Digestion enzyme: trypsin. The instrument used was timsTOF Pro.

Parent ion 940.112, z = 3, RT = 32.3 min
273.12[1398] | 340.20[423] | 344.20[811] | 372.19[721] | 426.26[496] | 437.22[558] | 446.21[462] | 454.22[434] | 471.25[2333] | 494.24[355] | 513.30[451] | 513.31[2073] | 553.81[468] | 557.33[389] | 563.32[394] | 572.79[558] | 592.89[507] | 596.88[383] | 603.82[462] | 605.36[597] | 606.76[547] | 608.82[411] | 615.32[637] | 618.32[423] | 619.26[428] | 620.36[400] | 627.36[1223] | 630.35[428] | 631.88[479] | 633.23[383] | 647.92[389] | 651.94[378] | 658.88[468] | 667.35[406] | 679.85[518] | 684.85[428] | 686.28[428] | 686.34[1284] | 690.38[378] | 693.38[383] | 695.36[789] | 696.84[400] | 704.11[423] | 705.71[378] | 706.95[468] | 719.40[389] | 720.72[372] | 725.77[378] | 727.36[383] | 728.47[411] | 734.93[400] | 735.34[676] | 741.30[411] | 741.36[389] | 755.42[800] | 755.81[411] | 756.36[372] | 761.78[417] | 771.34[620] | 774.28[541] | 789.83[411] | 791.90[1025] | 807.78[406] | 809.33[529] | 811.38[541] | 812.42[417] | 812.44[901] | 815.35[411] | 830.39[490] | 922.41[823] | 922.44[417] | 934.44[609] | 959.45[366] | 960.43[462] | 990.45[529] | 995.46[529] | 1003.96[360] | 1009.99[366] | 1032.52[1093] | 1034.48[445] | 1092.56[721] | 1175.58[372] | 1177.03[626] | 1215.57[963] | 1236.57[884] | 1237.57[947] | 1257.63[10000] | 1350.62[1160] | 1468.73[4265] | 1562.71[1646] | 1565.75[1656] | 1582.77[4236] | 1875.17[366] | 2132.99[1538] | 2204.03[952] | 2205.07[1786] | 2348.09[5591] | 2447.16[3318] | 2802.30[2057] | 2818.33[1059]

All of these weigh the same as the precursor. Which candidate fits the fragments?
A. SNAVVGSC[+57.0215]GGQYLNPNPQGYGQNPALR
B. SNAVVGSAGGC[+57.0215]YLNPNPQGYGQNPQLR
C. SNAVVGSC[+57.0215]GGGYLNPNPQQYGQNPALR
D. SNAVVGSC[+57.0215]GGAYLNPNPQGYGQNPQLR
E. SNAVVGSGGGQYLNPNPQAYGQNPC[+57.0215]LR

The answer is B, SNAVVGSAGGC[+57.0215]YLNPNPQGYGQNPQLR. Matched ions (b and y): 8 for A, 22 for B, 8 for C, 20 for D and 7 for E.

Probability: 99%
Interpreted peaks:
m/z 513.31: y4+
m/z 627.36: y5+
m/z 755.42: y6+
m/z 812.44: y7+
m/z 1032.52: y9+
m/z 1257.63: y11+
m/z 1468.73: y13+
m/z 1582.77: y14+
m/z 791.90: y14++
m/z 1009.99: y17++
m/z 2132.99: y19+
m/z 2204.03: y20+
m/z 2348.09: y22+
m/z 2447.16: y23+
m/z 273.12: b3+
m/z 372.19: b4+
m/z 471.25: b5+
m/z 615.32: b7+
m/z 686.34: b8+
m/z 960.43: b11+
m/z 1236.57: b13+
m/z 1350.62: b14+
m/z 1565.75: y14-NH3+
m/z 1215.57: y23-NH3++
m/z 454.22: b5-NH3+
m/z 344.20: a4+
m/z 934.44: precursor-NH3+++
m/z 2818.33: precursor+
m/z 437.22: int PNPQ
m/z 446.21: int PQGY
m/z 494.24: int PNPQG
m/z 1237.57: b13+ isotope